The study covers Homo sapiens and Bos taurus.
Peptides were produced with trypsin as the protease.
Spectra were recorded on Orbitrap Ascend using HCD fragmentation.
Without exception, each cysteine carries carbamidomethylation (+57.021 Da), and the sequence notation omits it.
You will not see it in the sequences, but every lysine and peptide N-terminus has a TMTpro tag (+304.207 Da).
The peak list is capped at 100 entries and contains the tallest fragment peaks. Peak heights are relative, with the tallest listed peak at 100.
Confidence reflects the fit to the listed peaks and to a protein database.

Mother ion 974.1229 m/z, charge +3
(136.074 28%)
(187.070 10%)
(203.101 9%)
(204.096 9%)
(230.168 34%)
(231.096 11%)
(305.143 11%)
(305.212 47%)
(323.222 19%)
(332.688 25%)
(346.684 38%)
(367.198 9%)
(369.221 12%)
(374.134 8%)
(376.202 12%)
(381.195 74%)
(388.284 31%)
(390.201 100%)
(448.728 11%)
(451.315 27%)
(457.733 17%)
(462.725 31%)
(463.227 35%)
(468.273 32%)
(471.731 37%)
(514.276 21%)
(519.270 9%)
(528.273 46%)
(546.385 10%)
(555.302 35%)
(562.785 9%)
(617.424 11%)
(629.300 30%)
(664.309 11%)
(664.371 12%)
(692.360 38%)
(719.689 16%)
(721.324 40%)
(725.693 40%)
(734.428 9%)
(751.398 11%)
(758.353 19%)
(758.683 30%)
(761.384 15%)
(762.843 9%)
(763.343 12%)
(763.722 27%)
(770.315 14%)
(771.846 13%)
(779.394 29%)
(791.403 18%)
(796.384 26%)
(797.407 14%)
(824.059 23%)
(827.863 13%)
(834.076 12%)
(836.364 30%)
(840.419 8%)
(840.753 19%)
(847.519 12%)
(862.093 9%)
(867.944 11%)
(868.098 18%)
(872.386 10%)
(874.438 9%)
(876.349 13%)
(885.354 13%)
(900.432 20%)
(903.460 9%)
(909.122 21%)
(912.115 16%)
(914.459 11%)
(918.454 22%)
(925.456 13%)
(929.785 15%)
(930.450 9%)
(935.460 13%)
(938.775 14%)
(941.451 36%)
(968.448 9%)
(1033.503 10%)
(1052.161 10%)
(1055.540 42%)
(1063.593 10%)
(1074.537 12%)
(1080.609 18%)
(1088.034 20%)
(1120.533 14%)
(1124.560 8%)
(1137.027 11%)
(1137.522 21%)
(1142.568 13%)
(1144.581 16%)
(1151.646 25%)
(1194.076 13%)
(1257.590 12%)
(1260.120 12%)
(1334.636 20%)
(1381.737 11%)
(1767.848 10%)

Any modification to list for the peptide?
Yes. Modification entry: phosphorylation on S9.

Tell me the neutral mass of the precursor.
Multiplying (m/z − 1.00728) by 3 gives a neutral mass of 2919.347 Da.

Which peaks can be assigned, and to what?
204.096,y2
305.143,y3
1080.609,y7
1151.646,y8
1381.737,y10
468.273,b1
555.302,b2
692.360,b3
346.684,b3 2+
779.394,b4
390.201,b4 2+
471.731,b5 2+
1055.540,b6
528.273,b6 2+
1142.568,b7
1257.590,b8
629.300,b8 2+
770.315,b10 2+
885.354,b12 2+
1137.027,b14 2+
187.070,y2-NH3
1063.593,y7-NH3
1767.848,y14-H3PO4
761.384,b4-H2O
381.195,b4-H2O 2+
462.725,b5-H2O 2+
519.270,b6-H2O 2+
1124.560,b7-H2O
562.785,b7-H2O 2+
721.324,b10-H3PO4 2+
771.846,b11-H3PO4 2+
836.364,b12-H3PO4 2+
876.349,b12-H2O 2+
1088.034,b14-H3PO4 2+
1144.581,b15-H3PO4 2+
664.371,a3
751.398,a4
941.451,prec-H3PO4 3+
968.448,prec-NH3 3+
203.101,internal TE-CO
231.096,internal TE
546.385,internal KL
617.424,internal AKL
734.428,internal TEAK
136.074,Imm-Y
305.212,tag ion
463.227,b5-H2O 2+ isotope
1137.522,b14 2+ isotope

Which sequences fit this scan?
YSHSYLSDS[+79.9663]DTEAKLTETNA (prob. 0.99)